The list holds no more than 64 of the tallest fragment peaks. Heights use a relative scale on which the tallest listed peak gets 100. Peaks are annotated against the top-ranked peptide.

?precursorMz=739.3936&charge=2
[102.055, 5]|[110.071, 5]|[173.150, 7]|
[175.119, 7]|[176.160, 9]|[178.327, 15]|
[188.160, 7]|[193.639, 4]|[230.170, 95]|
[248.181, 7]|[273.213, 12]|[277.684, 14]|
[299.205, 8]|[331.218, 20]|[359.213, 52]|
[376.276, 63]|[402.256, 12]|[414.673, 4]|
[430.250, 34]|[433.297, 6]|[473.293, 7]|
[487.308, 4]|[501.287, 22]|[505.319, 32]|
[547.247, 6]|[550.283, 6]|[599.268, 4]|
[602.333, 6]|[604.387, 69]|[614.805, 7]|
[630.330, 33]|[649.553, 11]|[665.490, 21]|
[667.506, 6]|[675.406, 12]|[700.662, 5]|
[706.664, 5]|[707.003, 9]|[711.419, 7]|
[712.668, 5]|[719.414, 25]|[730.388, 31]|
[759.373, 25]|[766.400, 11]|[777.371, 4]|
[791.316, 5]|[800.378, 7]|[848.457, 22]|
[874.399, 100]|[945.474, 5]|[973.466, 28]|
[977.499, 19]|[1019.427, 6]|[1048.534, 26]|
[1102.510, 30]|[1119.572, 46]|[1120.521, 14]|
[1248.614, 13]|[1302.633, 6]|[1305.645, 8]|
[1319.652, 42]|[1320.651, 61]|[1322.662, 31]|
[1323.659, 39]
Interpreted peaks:
102.055 E immonium
230.170 whole tag
331.218 a1
359.213 b1
376.276 y1
402.256 a2
430.250 b2
473.293 a3
487.308 y2-H2O
501.287 b3
505.319 y2
602.333 a4
604.387 y3
630.330 b4
719.414 y4
730.388 precursor-H2O++
759.373 b5
848.457 y5
874.399 b6
945.474 a7
973.466 b7
977.499 y6
1048.534 y7
1102.510 b8
1119.572 y8
Putative IDs:
  (tmt)-EAAEQ(deam)DVEK(tmt) - secure
Calculated mass: 1476.7713 Da | Precursor mass error: +0.9 ppm | Explained intensity: 64% | Bond coverage: 8 of 8

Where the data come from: The origin of the sample is Mus musculus. Recorded for this sample: strain: C57BL/6J; material: quadriceps muscle; extract: TiO2 phosphopeptide enrichment (acetyl-lysine flow-through); sex: male; mixed groups: young, aged, aged + Corylin, pooled reference. Protease used: trypsin. The mass spectrometer was Orbitrap Fusion Lumos.